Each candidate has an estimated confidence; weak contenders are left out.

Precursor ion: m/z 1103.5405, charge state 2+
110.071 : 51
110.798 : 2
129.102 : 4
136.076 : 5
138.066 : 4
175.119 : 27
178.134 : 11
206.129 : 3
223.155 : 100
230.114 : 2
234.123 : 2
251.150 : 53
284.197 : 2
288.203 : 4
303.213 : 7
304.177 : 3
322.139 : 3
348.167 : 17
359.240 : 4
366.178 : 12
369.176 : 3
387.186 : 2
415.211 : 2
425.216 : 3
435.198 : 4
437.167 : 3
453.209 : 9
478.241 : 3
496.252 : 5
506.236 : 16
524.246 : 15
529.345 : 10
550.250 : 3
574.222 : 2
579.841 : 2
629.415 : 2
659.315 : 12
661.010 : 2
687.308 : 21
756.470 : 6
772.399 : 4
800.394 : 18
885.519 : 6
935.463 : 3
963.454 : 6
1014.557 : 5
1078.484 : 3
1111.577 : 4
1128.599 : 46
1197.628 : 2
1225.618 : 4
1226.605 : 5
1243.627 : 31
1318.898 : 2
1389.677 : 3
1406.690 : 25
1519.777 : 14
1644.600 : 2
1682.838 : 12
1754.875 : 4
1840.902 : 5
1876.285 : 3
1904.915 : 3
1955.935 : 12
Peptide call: HIDSAYLYN(+0.98)NEEQVGLAIR
Posterior probability: 0.99
Modified residues: deamidation on N9
Formula: C97H148N26O33
Share of listed intensity explained: 89%
Bonds covered: 15 of 18
From protein: Aldo-keto reductase family 1 member C4 (AKR1C4, P17516)
Location: 48-66
Protein's organism: Homo sapiens
Observed mass: 2205.066 Da
Peak identities:
223.155 → a2
251.150 → b2
110.071 → imm. H
1128.599 → y10
1243.627 → y11
175.119 → y1
1406.690 → y12
687.308 → b6
800.394 → b7
348.167 → b3-H2O
506.236 → b5-H2O
524.246 → b5
1519.777 → y13
1955.935 → y17
659.315 → a6
1682.838 → y14
366.178 → b3
529.345 → y5
453.209 → b4
756.470 → y7
885.519 → y8
963.454 → b8
1840.902 → y16
1014.557 → y9
1226.605 → y11-NH3
496.252 → a5
136.076 → imm. Y
288.203 → y2
435.198 → b4-H2O
359.240 → y3
772.399 → a7
1225.618 → y11-H2O
1111.577 → y10-NH3
437.167 → int(DSAY)
1078.484 → b9
322.139 → int(SAY)
425.216 → a4
935.463 → a8
387.186 → int(IDSA)

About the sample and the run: Species of origin: Homo sapiens. Sample conditions: clinical group: histologically normal; time: adult; material: liver; extract: basic reversed-phase peptide fractionation; method: basic reversed-phase fractionation, LTQ Orbitrap Elite; fraction: 07. Protein digestion was performed with trypsin. Ion dissociation was performed by HCD.